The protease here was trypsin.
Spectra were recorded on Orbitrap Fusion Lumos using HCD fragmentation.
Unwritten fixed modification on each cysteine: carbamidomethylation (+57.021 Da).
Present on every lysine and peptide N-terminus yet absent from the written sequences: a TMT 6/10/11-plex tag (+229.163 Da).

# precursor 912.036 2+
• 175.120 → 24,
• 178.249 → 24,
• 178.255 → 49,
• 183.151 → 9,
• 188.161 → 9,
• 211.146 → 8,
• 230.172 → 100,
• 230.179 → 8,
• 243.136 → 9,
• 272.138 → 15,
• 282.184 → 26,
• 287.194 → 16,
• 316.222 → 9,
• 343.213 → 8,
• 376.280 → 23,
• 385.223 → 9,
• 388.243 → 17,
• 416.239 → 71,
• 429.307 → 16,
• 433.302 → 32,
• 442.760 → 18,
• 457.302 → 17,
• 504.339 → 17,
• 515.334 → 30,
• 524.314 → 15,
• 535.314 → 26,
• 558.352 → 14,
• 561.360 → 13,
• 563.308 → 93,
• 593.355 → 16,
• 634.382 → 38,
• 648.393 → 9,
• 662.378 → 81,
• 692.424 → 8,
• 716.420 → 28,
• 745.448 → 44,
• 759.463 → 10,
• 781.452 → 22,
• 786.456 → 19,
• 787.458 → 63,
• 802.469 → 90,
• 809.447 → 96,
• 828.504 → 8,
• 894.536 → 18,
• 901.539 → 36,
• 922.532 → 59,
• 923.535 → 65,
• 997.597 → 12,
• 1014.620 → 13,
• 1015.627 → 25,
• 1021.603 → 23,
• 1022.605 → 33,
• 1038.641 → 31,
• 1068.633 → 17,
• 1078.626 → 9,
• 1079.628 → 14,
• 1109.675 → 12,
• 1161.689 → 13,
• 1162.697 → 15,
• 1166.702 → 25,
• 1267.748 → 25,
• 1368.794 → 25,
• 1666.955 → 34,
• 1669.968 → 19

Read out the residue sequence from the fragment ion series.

A neutral mass of 1822.057 Da follows from the precursor at m/z 912.036 with charge 2+.

y series, C-terminal residue first, counted from water plus a proton (19.018):
y1 376.280: +357.262 = K(+229.16)
y2 433.302: +57.022 = G
y3 504.339: +71.037 = A
y4 561.360: +57.021 = G
y5 648.393: +87.033 = S
y6 745.448: +97.055 = P
y7 802.469: +57.021 = G
y8 901.539: +99.070 = V
y9 1014.620: +113.081 = L/I
y10 1161.689: +147.069 = F
Between the last y ion and the whole peptide (MH+): 661.38 = an unresolved gap

b ladder from the N-terminus, baseline proton = 1.007:
b1 287.194: +286.187 = G with the terminal +229.16
b2 416.239: +129.045 = E
b3 563.308: +147.069 = F
b4 662.378: +99.070 = V
b5 809.447: +147.069 = F
b6 922.532: +113.085 = L/I
b7 1021.603: +99.071 = V
b8 1078.626: +57.023 = G

With a calculated mass of 1822.039 Da, GEFVFLVGPSGAGK is the matched peptide. The steps do not tell L from I, so the letters chosen there are not shown by the ladders.

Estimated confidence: very high, 99%
What each peak is:
cleaved tag	230.172
b5	809.447
b3	563.308
y7	802.469
b4	662.378
b2	416.239
b6+i	923.535
b6	922.532
y6	745.448
a4	634.382
y8	901.539
y2	433.302
a3	535.314
b7	1021.603
y1	376.280
a5	781.452
a6	894.536
y8-NH3(2+)	442.760
y3	504.339
a2	388.243
b1	287.194
y10+i	1162.697
y10	1161.689
y4	561.360
y9	1014.620
y9-NH3	997.597
y5	648.393
b8	1078.626